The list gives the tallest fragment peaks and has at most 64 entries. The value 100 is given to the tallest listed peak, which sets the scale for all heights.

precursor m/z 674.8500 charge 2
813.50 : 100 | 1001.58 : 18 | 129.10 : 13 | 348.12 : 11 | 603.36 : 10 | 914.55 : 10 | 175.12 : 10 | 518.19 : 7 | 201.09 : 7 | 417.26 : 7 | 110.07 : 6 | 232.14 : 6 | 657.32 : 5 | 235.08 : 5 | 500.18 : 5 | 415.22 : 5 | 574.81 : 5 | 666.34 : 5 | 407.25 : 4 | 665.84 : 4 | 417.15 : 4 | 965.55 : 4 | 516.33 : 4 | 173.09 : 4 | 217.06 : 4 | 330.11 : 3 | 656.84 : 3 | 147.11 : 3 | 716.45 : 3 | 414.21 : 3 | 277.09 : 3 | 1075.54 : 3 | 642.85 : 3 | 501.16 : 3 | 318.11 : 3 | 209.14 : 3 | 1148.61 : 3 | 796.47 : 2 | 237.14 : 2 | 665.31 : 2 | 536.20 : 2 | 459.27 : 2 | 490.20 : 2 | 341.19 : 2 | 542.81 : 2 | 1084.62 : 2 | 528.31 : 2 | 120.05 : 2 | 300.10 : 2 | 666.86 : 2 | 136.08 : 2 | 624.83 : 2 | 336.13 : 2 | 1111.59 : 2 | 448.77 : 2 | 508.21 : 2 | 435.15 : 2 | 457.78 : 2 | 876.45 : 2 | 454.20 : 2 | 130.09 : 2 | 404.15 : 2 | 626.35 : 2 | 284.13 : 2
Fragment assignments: 175.12 [y1] | 232.14 [y2] | 417.26 [y3] | 516.33 [y4] | 603.36 [y5] | 716.45 [y6] | 813.50 [y7] | 407.25 [y7^2+] | 914.55 [y8] | 457.78 [y8^2+] | 1001.58 [y9] | 1148.61 [y10] | 574.81 [y10^2+] | 201.09 [b2] | 348.12 [b3] | 435.15 [b4] | 536.20 [b5] | 796.47 [y7-17] | 448.77 [y8-18^2+] | 1084.62 [y10-64] | 542.81 [y10-64^2+] | 284.13 [b3-64] | 330.11 [b3-18] | 417.15 [b4-18] | 518.19 [b5-18] | 173.09 [a2] | 508.21 [a5] | 665.84 [prec-18^2+] | 666.34 [prec-17^2+] | 217.06 [int(M(ox)S-18)] | 235.08 [int(M(ox)S)] | 277.09 [int(EM(ox))] | 318.11 [int(M(ox)ST-18)] | 336.13 [int(M(ox)ST)]
Suggested sequence: AEM(ox)STPLSVK(cam)GR - strong, 90%
Modified residues: oxidation on M3 and carbamidomethylation on K10
Formula: C55H97N17O20S
Mass error: +2.8 ppm
Matched intensity: 73%
Protein match: Receptor-interacting serine/threonine-protein kinase 1 (RIPK1, Q13546)
Location: 106-117
Taxon: Homo sapiens
Observed mass: 1347.685 Da

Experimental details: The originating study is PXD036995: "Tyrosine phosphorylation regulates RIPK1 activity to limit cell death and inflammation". In terms of species, the sample is from Homo sapiens. Sample details: strain: HEK293T; material: cells; genotype: overexpression of Flag-tagged human RIPK1; treatment: anti-Flag pull-down of Flag-RIPK1; extract: anti-Flag immunoprecipitate, in-gel tryptic digest. Digest: trypsin. Instrument used: Orbitrap Fusion. Fragmentation used: HCD.